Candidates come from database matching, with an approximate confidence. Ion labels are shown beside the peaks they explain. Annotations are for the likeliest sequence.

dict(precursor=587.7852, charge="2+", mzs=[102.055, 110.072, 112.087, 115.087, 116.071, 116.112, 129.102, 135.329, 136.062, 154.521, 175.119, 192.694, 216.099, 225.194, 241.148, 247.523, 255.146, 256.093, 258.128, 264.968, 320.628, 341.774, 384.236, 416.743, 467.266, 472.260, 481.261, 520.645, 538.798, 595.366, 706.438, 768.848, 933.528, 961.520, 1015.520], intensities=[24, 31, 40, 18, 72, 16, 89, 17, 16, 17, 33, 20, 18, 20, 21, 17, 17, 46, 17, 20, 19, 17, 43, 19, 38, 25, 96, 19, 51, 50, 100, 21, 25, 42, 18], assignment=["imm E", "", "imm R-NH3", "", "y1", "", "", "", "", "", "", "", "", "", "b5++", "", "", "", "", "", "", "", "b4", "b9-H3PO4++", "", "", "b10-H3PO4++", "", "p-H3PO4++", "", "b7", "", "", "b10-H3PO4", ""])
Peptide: RLGGPPKS[Phospho]GEP (99%)
Mods: phosphorylation on S8
Chemical formula: C47H80N15O18P
Precursor mass error: +1.3 ppm
Organism: Homo sapiens
Measured neutral mass: 1173.556 Da
Residues whose order the peaks leave open: R1-G4, P6-K7, S8-E10

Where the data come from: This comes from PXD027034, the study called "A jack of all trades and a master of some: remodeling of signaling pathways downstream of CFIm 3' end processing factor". Sample source (organism): Homo sapiens. Experimental condition: material: cultured cells (cell line). Tandem mass spectra were obtained on Q Exactive HF.